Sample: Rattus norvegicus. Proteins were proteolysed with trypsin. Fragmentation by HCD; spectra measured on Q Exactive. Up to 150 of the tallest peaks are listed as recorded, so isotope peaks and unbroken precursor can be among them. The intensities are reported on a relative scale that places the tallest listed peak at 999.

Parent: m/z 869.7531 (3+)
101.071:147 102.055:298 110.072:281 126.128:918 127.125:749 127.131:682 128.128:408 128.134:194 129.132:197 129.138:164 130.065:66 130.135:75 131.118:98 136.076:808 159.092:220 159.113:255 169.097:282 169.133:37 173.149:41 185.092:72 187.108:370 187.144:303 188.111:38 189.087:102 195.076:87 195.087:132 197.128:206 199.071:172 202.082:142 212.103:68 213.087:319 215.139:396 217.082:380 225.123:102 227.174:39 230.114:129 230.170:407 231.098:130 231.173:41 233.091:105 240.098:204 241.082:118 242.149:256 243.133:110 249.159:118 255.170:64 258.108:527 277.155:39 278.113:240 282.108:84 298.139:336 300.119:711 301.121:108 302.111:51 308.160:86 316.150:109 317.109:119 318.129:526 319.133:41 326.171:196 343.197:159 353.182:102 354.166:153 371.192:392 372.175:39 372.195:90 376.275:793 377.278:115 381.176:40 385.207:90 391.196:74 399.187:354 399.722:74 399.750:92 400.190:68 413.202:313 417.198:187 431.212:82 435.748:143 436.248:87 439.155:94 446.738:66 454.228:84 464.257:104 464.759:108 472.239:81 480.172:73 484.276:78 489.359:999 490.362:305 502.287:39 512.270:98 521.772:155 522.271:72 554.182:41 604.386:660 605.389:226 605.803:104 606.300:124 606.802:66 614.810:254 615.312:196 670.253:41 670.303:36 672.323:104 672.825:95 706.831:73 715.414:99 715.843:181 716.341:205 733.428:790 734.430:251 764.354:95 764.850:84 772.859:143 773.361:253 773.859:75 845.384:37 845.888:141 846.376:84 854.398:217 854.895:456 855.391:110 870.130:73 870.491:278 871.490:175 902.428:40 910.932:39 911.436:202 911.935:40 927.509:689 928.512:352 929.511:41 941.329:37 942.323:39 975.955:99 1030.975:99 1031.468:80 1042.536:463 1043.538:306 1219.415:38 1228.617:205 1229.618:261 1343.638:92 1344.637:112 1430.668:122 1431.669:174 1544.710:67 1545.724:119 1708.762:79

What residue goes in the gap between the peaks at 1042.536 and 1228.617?
Here the gap is 186.081, a match for tryptophan (W) with its residue mass of 186.079.

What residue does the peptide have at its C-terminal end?
Lysine, written K.

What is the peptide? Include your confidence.
  VSETLQEIYNSDWDGHEDLK(tmt)	secure

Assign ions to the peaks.
489.359 → y2
126.128 → reporter
136.076 → immonium Y
376.275 → y1
733.428 → y4
127.125 → reporter
300.119 → internal-SET-H2O
927.509 → y6
127.131 → reporter
604.386 → y3
258.108 → internal-QE
318.129 → internal-SET
1042.536 → y7
128.128 → reporter
230.170 → tag ion
215.139 → internal-TL
371.192 → internal-LQE
217.082 → internal-SE
187.108 → b2
399.187 → b4-H2O
928.512 → y6 M+1
298.139 → b3-H2O
213.087 → internal-ET-H2O
1043.538 → y7 M+1
490.362 → y2 M+1
187.144 → internal-TL-CO
102.055 → immonium E
169.097 → b2-H2O
110.072 → immonium H
1229.618 → y8 M+1
242.149 → internal-LQ
159.113 → a2
614.810 → y8²⁺
773.361 → y11²⁺ M+1
734.430 → y4 M+1
278.113 → internal-YN
605.389 → y3 M+1
159.092 → immonium W
854.398 → y12²⁺
197.128 → internal-TL-H2O
1228.617 → y8
716.341 → y10²⁺ M+1
240.098 → internal-QE-H2O
129.132 → reporter
615.312 → y8²⁺ M+1
128.134 → reporter
417.198 → b4
715.843 → y10²⁺
1431.669 → y10 M+1
199.071 → internal-SE-H2O
129.138 → reporter
343.197 → internal-TLQ
521.772 → y7²⁺
101.071 → immonium Q
435.748 → y5²⁺
772.859 → y11²⁺
202.082 → internal-NS
845.888 → y12-NH3²⁺
195.087 → internal-GH
231.098 → internal-ET
230.114 → internal-QE-CO
606.300 → y8-NH3²⁺
1430.668 → y10
1545.724 → y11 M+1
317.109 → internal-NSD
249.159 → internal-IY-CO
377.278 → y1 M+1
1344.637 → y9 M+1
243.133 → internal-EI
316.150 → b3
464.759 → y6²⁺ M+1
301.121 → internal-SET-H2O M+1
672.323 → y9²⁺
464.257 → y6²⁺
605.803 → y8-H2O²⁺
225.123 → internal-EI-H2O
353.182 → internal-LQE-H2O
189.087 → internal-SE-CO
1030.975 → y15-NH3²⁺
715.414 → y4-H2O
512.270 → b5-H2O
672.825 → y9²⁺ M+1
764.354 → y11-NH3²⁺
439.155 → internal-DGHE
1343.638 → y9
372.195 → internal-LQE M+1
436.248 → y5²⁺ M+1
764.850 → y11-NH3²⁺ M+1
431.212 → internal-SETL
472.239 → internal-ETLQ
1031.468 → y15-NH3²⁺ M+1
484.276 → internal-LQEI
130.135 → reporter
773.859 → y11²⁺ M+2
391.196 → internal-IYN
480.172 → internal-YNSD
706.831 → y10-H2O²⁺
522.271 → y7²⁺ M+1
400.190 → b4-H2O M+1
1544.710 → y11
606.802 → y8-NH3²⁺ M+1
302.111 → internal-DW
319.133 → internal-SET M+1
929.511 → y6 M+2
231.173 → tag ion M+1
902.428 → y13-NH3²⁺
910.932 → y13²⁺
277.155 → internal-IY
188.111 → b2 M+1
845.384 → y12-H2O²⁺

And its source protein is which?
Bridging integrator 2 (Bin2, Q68FR2), residues 81 to 100 (other genes whose proteins hold it: 2).

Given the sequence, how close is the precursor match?
m/z calculated: 869.7519. Resulting error: +1.4 ppm.

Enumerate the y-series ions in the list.
y1, y2, y3, y4, y5, y6, y7, y8, y9, y10, y11, y12 and y13.

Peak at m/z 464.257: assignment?
Assignment for m/z 464.257: y6²⁺, i.e. the last 6 residues (GHEDLK), charge 2+.